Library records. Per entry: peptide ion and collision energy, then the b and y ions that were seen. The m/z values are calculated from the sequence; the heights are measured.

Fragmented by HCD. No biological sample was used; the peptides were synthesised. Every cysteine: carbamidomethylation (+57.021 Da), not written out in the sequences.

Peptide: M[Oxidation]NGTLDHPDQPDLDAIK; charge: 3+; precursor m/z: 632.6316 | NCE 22
147.113 : 78 <y1>; 262.086 : 314 <b2>; 319.107 : 59 <b3>; 331.234 : 78 <y3>; 386.216 : 196 <y7 2+>; 393.166 : 59 <b7 2+>; 420.155 : 59 <b4>; 446.261 : 20 <y4>; 499.206 : 78 <b9 2+>; 556.285 : 392 <y10 2+>
559.345 : 59 <y5>; 563.235 : 118 <b10 2+>; 624.815 : 98 <y11 2+>; 648.266 : 39 <b6>; 669.275 : 59 <b12 2+>; 682.328 : 235 <y12 2+>; 738.870 : 294 <y13 2+>; 771.425 : 294 <y7>; 783.330 : 59 <b14 2+>; 785.325 : 137 <b7>
789.394 : 294 <y14 2+>; 817.905 : 1000 <y15 2+>; 874.926 : 255 <y16 2+>; 899.483 : 59 <y8>; 1111.563 : 59 <y10>

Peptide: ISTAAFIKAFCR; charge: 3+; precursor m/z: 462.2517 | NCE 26
201.123 : 80 <b2>; 341.179 : 10 <y5 2+>; 397.721 : 10 <y6 2+>; 471.255 : 50 <y7 2+>; 482.218 : 40 <y3>; 506.773 : 120 <y8 2+>; 542.292 : 140 <y9 2+>; 553.255 : 140 <y4>; 591.314 : 10 <b6>; 592.816 : 470 <y10 2+>
636.332 : 1000 <y11 2+>; 681.350 : 140 <y5>; 794.434 : 90 <y6>; 941.503 : 60 <y7>; 1012.540 : 30 <y8>; 1083.577 : 10 <y9>

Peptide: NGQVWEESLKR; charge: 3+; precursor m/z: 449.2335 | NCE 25
172.072 : 160 <b2>; 175.119 : 80 <y1>; 252.169 : 60 <y4 2+>; 300.130 : 170 <b3>; 303.214 : 20 <y2>; 316.690 : 50 <y5 2+>; 381.211 : 170 <y6 2+>; 399.199 : 40 <b4>; 416.298 : 20 <y3>; 474.251 : 1000 <y7 2+>
503.330 : 80 <y4>; 523.785 : 910 <y8 2+>; 587.814 : 130 <y9 2+>; 616.325 : 380 <y10 2+>; 632.373 : 160 <y5>; 761.415 : 210 <y6>; 947.495 : 120 <y7>; 1046.563 : 20 <y8>